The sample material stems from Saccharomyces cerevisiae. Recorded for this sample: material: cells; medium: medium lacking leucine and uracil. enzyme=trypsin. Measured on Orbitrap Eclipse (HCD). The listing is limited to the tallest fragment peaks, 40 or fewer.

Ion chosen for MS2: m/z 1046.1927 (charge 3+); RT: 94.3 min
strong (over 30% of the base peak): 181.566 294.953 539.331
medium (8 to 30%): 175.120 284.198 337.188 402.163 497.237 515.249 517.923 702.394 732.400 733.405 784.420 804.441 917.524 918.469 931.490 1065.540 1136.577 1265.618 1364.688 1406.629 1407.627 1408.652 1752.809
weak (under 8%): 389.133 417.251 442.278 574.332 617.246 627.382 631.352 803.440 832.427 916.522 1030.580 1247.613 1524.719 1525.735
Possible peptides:
  SGDAALVK(ac)FVPSK(ac)PMC(cam)VEAFSEYPPLGR (confidence 90%)
Modified residues: acetylation on K8, acetylation on K13 and carbamidomethylation on C16; Elemental formula: C142H218N34O42S2; Theoretical neutral mass: 3135.5409 Da; Precursor error: +4.9 ppm; Matched intensity: 48%; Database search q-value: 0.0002; Taxon: Saccharomyces cerevisiae; Measured neutral mass: 3135.556 Da; Order not fixed by the main ion series: S1-A5, V7-K8, V10-K13, P14-M15, S21-E22, P25-G27
Assigned peaks:
y1 175.120
y4 442.278
y5 539.331
y6 702.394
y8 918.469
y9 1065.540
y10 1136.577
y11 1265.618
y12 1364.688
y13 1524.719
y15 1752.809
b5 402.163
b6 515.249
b8 784.420
b9 931.490
y11-H2O 1247.613
b6-H2O 497.237
b14-H2O 2+ 732.400
ALV internal 284.198
PMC(cam) internal 389.133
VK(ac)F internal 417.251
PMC(cam)VE internal 617.246
y13 13C 1525.735